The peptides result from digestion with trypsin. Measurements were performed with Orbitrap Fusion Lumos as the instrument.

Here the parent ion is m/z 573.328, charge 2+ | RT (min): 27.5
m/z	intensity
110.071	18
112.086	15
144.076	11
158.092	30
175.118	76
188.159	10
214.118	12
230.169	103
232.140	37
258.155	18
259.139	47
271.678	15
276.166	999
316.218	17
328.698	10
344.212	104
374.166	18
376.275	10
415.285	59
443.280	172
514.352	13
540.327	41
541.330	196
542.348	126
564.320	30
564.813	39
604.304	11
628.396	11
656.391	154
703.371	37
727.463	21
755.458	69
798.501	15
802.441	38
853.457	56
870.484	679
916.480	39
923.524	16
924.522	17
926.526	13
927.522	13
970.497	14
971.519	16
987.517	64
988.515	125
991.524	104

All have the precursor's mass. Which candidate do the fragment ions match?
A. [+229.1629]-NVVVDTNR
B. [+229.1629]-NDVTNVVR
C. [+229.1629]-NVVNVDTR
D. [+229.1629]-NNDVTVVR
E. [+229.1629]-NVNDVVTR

The answer is C. Matching b and y ions: 8 for A, 4 for B, 11 for C, 4 for D and 8 for E.

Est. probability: 99%
Ion assignments: y2 (276.17), b6 (870.48), b2 (443.28), b4 (656.39), b3 (542.35), b1 (344.21), intact tag (230.17), y1 (175.12), b5 (755.46), a2 (415.29), b6-NH3 (853.46), y2-NH3 (259.14), parent-NH3++ (564.81), y7 (802.44), y6 (703.37), y1-NH3 (158.09), parent-H2O++ (564.32), a5 (727.46), y2-H2O (258.16), y3-NH3 (374.17), a1 (316.22), immonium R-NH3 (112.09), a3 (514.35), VN internal (214.12), a4 (628.40), y5 (604.30)